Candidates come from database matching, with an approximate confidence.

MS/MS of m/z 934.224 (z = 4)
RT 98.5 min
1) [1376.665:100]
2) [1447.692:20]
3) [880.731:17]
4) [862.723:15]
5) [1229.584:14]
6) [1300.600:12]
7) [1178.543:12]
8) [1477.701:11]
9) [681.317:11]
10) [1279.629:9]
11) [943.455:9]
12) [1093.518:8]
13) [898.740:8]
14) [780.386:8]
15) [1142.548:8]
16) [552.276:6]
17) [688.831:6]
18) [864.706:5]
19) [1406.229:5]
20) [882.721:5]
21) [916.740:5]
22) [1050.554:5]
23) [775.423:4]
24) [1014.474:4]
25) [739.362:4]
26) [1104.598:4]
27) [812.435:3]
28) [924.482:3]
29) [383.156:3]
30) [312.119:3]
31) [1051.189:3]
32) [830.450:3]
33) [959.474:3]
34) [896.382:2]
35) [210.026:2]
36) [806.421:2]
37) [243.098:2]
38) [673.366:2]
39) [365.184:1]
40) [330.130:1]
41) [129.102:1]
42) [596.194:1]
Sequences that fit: {"(ac)-AESAGKPLKHLEFVHTYAHKFASGAAYVEGGYQK": "strong"}
Modified residues: acetylation on the N-terminus
Molecular formula: C172H253N45O49
Calculated mass: 3732.8689 Da
Share of listed intensity explained: 30%
Bonds covered: 12 of 33
Protein match: Uncharacterized protein (CHLRE_09g405500v5, A0A2K3DF70)
Residues: 2-35
Organism: Chlamydomonas reinhardtii
Annotation: {"y1-H2O": 129.10, "b2": 243.10, "b3-H2O": 312.12, "b3": 330.13, "b4-H2O": 383.16, "y5": 552.28, "y6": 681.32, "b14 2+": 775.42, "y7": 780.39, "y8": 943.46, "y9": 1014.47, "y11": 1142.55, "y12": 1229.58, "y13": 1300.60, "y14": 1447.69}

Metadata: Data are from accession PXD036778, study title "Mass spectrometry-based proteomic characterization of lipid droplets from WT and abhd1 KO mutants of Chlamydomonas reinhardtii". Source species: Chlamydomonas reinhardtii. The protein sample was treated with trypsin for digestion. Which instrument? Q Exactive HF.